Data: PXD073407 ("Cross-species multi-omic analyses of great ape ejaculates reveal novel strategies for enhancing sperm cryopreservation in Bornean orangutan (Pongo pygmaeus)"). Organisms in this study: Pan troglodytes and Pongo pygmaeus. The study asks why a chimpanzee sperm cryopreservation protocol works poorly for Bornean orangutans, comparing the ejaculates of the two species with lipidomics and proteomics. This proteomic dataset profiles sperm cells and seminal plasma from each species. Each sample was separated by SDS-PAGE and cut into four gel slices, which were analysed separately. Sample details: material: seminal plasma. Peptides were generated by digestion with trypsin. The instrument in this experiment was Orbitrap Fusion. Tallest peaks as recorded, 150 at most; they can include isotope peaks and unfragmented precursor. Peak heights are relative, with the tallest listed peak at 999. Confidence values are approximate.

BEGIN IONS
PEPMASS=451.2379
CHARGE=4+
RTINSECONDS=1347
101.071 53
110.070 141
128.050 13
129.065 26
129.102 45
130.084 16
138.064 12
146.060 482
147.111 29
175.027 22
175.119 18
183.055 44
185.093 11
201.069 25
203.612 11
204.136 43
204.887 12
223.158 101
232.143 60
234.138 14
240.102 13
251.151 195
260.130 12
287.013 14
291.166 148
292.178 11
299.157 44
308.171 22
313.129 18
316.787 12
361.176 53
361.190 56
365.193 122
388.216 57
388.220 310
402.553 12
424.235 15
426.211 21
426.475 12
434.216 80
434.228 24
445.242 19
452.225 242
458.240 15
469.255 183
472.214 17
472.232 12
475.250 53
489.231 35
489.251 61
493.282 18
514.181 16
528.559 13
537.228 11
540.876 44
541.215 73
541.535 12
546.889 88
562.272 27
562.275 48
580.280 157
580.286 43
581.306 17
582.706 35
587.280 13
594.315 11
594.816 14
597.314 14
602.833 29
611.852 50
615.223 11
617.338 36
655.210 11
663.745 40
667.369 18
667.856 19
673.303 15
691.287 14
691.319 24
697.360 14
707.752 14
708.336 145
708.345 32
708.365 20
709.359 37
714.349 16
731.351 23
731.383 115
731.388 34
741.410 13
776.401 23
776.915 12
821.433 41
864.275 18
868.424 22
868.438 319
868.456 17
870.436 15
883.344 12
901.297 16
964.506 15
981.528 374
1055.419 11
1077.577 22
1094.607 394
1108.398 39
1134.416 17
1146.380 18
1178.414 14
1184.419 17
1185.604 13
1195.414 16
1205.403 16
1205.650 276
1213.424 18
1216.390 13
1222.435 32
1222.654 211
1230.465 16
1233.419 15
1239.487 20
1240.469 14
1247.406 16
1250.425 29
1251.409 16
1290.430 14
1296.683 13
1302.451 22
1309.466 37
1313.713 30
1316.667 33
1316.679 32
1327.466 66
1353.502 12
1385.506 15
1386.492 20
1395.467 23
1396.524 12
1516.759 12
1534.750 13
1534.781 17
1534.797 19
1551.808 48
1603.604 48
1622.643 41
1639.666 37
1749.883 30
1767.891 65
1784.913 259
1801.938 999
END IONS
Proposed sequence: HLGGSQQLLHNKQEGR (99%)
Mods: none
Formula: C75H124N28O24
Theoretical neutral mass: 1800.9343 Da
Precursor error: -6.6 ppm
Explained intensity: 48%
Bond coverage: 13 of 15
Residues the ladder does not order: H1-L2, S5-Q6
Interpreted peaks: 175.119 [y1] | 232.143 [y2] | 361.190 [y3] | 489.251 [y4] | 617.338 [y5] | 731.383 [y6] | 868.438 [y7] | 981.528 [y8] | 1094.607 [y9] | 1222.654 [y10] | 1551.808 [y14] | 776.401 [y14²⁺] | 251.151 [b2] | 308.171 [b3] | 365.193 [b4] | 580.286 [b6] | 708.345 [b7] | 821.433 [b8] | 1185.604 [b11] | 1313.713 [b12] | 472.214 [y4-NH3] | 714.349 [y6-NH3] | 426.211 [y7-NH3²⁺] | 964.506 [y8-NH3] | 1077.577 [y9-NH3] | 1205.650 [y10-NH3] | 602.833 [y10-H2O²⁺] | 1534.781 [y14-NH3] | 434.216 [b5-H2O] | 562.272 [b6-H2O] | 691.319 [b7-NH3] | 1296.683 [b12-NH3] | 776.915 [b14-H2O²⁺] | 223.158 [a2] | 1801.938 [p] | 101.071 [Imm-Q] | 110.070 [Imm-H]